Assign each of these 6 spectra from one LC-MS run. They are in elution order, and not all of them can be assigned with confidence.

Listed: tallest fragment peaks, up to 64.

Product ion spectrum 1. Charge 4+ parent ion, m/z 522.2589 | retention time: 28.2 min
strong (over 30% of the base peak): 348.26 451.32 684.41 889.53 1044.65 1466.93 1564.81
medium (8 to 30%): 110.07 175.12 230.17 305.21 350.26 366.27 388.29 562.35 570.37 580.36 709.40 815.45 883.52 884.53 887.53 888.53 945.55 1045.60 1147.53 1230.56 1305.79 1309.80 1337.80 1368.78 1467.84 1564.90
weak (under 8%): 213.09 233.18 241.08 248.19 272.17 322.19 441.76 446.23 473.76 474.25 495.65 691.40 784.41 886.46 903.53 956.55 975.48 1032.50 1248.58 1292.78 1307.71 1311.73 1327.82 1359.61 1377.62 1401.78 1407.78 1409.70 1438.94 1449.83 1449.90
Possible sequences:
#1 K[TMTpro]HNMC[Carbamidomethyl]GDTEEEK[TMTpro] (98%)
Marked peaks:
451.32 → y1+ +K[TMTpro]
580.36 → y2+ +E
709.40 → y3+ +E
570.37 → b2+ +K[TMTpro]H
684.41 → b3+ +N
815.45 → b4+ +M
975.48 → b5+ +C[Carbamidomethyl]
1032.50 → b6+ +G
1147.53 → b7+ +D
1248.58 → b8+ +T
1377.62 → b9+ +E
562.35 → y2-H2O+
691.40 → y3-H2O+
1230.56 → b8-H2O+
1359.61 → b9-H2O+
110.07 → Imm-H
305.21 → whole tag

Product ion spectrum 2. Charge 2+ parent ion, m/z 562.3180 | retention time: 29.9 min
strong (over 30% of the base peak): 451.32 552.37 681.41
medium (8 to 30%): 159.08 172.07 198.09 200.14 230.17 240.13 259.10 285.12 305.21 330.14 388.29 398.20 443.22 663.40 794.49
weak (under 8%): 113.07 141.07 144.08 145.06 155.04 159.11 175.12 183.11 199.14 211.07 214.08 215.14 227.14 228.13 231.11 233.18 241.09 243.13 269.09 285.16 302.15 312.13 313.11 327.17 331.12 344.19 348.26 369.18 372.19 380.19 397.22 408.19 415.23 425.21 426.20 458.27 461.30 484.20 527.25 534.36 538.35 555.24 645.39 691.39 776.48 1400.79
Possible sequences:
#1 ASGNLETK[TMTpro] (95%)
Marked peaks:
451.32 → y1+ +K[TMTpro]
552.37 → y2+ +T
681.41 → y3+ +E
794.49 → y4+ +L
159.08 → b2+ +AS
330.14 → b4+ +GN
443.22 → b5+ +L
534.36 → y2-H2O+
663.40 → y3-H2O+
776.48 → y4-H2O+
141.07 → b2-H2O+
198.09 → b3-H2O+
312.13 → b4-H2O+
313.11 → b4-NH3+
425.21 → b5-H2O+
426.20 → b5-NH3+
555.24 → b6-NH3+
302.15 → a4+
415.23 → a5+
144.08 → int(GN-CO)
145.06 → int(SG)
172.07 → int(GN)
200.14 → int(NL-CO)
215.14 → int(LE-CO)
228.13 → int(NL)
241.09 → int(SGN-H2O)
243.13 → int(LE)
259.10 → int(SGN)
285.16 → int(GNL)
372.19 → int(SGNL)
305.21 → whole tag

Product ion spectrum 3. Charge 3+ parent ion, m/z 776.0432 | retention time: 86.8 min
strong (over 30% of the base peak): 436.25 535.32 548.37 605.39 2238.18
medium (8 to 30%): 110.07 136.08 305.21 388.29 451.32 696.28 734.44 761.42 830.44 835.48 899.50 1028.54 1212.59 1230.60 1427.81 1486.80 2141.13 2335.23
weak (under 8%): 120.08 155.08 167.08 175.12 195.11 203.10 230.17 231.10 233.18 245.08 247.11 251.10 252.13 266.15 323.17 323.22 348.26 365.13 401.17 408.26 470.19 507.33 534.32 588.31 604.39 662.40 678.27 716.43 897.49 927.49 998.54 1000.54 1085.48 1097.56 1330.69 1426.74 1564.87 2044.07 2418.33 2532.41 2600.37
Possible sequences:
#1 [TMTpro]-MVPES[Phospho]PTSDYTEGPK[TMTpro] (95%)
Marked peaks:
451.32 → y1+ +K[TMTpro]
548.37 → y2+ +P
605.39 → y3+ +G
734.44 → y4+ +E
835.48 → y5+ +T
998.54 → y6+ +Y
436.25 → b1+ +[TMTpro]-M
535.32 → b2+ +V
761.42 → b4+ +PE
716.43 → y4-H2O+
830.44 → b5-H3PO4+
927.49 → b6-H3PO4+
1028.54 → b7-H3PO4+
1230.60 → b9-H3PO4+
408.26 → a1+
507.33 → a2+
155.08 → int(GP)
203.10 → int(TE-CO)
231.10 → int(TE)
401.17 → int(PTSD)
136.08 → Imm-Y
305.21 → whole tag

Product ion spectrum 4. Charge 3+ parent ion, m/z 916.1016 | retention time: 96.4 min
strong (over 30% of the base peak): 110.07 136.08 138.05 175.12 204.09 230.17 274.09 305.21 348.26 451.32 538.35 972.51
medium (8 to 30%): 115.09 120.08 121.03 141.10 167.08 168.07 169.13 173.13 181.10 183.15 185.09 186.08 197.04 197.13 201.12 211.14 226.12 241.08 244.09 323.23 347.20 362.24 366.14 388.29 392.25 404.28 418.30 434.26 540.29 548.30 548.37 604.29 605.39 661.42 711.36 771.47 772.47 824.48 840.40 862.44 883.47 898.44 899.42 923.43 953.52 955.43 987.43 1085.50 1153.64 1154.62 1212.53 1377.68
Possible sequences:
#1 [TMTpro]-ENYEDQEPLAGQES[Phospho]PITLATR at M+1 (99%)
Marked peaks:
175.12 → y1+ +R
347.20 → y3+ +AT
771.47 → y7+
434.26 → b1+ +[TMTpro]-E
548.30 → b2+ +N
711.36 → b3+ +Y
840.40 → b4+ +E
955.43 → b5+ +D
1212.53 → b7+ +QE
1154.62 → y11-H3PO4+
136.08 → Imm-Y
305.21 → whole tag
772.47 → y7+ 13C

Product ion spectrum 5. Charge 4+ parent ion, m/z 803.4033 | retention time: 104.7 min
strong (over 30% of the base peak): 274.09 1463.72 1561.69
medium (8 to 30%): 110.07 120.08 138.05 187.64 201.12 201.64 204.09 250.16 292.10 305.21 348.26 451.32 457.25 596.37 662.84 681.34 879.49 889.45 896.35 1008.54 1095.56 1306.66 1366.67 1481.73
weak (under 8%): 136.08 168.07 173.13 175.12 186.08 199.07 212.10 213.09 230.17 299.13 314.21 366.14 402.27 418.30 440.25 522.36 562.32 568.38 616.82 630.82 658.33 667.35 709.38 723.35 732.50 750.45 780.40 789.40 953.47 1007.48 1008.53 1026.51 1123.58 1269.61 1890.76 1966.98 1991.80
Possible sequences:
#1 [TMTpro]-PPPPGEESQTVILPPGWHSYLS[Phospho]PQGR (70%)
#2 [TMTpro]-PPPPGEESQTVILPPGWHS[Phospho]YLSPQGR (25%)
Localization is not certain.
Marked peaks under the best match:
175.12 → y1+ +R
457.25 → y4+ +PQG
1561.69 → y13+
402.27 → b1+ +[TMTpro]-P
596.37 → b3+ +PP
750.45 → b5+ +PG
879.49 → b6+ +E
1008.53 → b7+ +E
1095.56 → b8+ +S
889.45 → y8-H3PO4+
1026.51 → y9-H3PO4+
1269.61 → y11-H3PO4+
1366.67 → y12-H3PO4+
1463.72 → y13-H3PO4+
1306.66 → b10-H2O+
1481.73 → b24-NH3++
568.38 → a3+
173.13 → int(TV-CO)
201.12 → int(TV)
314.21 → int(TVI)
110.07 → Imm-H
136.08 → Imm-Y
305.21 → whole tag

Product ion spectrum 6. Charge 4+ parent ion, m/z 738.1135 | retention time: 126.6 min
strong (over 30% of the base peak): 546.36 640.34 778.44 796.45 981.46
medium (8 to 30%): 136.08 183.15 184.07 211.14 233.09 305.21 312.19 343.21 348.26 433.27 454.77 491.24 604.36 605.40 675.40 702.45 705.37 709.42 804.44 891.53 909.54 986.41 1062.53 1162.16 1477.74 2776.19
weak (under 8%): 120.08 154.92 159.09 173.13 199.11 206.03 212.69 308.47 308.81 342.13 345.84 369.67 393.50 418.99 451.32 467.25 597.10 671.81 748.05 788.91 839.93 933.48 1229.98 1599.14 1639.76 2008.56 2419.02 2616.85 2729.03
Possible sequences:
#1 [TMTpro]-GAIYSIPITEDGGGGSSTPEDPAEAPR at M+1 (90%)
Marked peaks:
343.21 → y3+ +APR
640.34 → y6+ +PAE
981.46 → y9+ +PED
491.24 → y9++
433.27 → b2+ +[TMTpro]-GA
546.36 → b3+ +I
709.42 → b4+ +Y
796.45 → b5+ +S
909.54 → b6+ +I
778.44 → b5-H2O+
891.53 → b6-H2O+
183.15 → int(IP-CO)
199.11 → int(TP)
211.14 → int(IP)
312.19 → int(PIT)
342.13 → int(PED)
136.08 → Imm-Y
305.21 → whole tag

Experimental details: The sample derives from Rattus norvegicus. The sample: material: hippocampus; time: aged (70 weeks old at start); extract: phosphopeptide enrichment; tmt mix: ethanol gavage and water gavage rats; fraction: 5. Digest: trypsin. Instrument of acquisition: Q Exactive HF.